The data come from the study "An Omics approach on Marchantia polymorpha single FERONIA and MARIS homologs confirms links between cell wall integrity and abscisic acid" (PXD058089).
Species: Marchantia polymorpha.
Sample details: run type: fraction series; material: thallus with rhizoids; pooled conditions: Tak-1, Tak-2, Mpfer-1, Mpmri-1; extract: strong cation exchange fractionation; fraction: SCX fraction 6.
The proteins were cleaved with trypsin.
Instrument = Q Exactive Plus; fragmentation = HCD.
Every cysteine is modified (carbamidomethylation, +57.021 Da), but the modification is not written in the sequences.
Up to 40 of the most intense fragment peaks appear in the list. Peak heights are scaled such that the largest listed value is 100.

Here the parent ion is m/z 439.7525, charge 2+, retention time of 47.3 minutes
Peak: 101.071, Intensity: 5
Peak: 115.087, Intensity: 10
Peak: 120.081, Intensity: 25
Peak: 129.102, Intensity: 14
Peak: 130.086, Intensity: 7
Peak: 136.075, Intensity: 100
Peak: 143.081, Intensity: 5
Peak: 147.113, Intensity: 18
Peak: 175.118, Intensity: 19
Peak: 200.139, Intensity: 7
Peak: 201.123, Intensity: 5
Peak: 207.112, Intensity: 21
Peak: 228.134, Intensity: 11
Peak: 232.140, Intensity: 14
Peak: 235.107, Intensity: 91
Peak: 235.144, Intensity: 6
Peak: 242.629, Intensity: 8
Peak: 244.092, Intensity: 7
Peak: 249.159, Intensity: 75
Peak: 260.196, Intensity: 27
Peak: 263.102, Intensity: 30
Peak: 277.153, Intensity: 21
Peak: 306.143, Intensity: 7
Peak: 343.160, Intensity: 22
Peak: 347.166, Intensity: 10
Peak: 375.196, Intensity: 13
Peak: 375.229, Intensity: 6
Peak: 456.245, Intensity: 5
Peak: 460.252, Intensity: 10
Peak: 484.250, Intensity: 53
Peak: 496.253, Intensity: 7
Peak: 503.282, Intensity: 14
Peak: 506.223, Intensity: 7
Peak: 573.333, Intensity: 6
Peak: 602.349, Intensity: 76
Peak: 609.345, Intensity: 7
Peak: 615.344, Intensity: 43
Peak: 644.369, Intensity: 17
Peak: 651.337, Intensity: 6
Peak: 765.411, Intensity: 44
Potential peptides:
- LYVQDLK, probability 95%
- IYNVELK, probability 5%
Another sequence also explains some of the peaks.
Modifications: none
Precursor mass error: -0.5 ppm
Cleavages seen: 5 of 6
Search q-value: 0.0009
Observed mass: 877.490 Da
Peak annotations for the leading candidate: 147.113: y1; 260.196: y2; 503.282: y4; 602.349: y5; 765.411: y6; 277.153: b2; 129.102: y1-H2O; 130.086: y1-NH3; 249.159: a2; 200.139: int(VQ-CO); 228.134: int(VQ); 244.092: int(QD); 343.160: int(VQD); 456.245: int(VQDL); 506.223: int(YVQD); 101.071: Imm-Q; 136.075: Imm-Y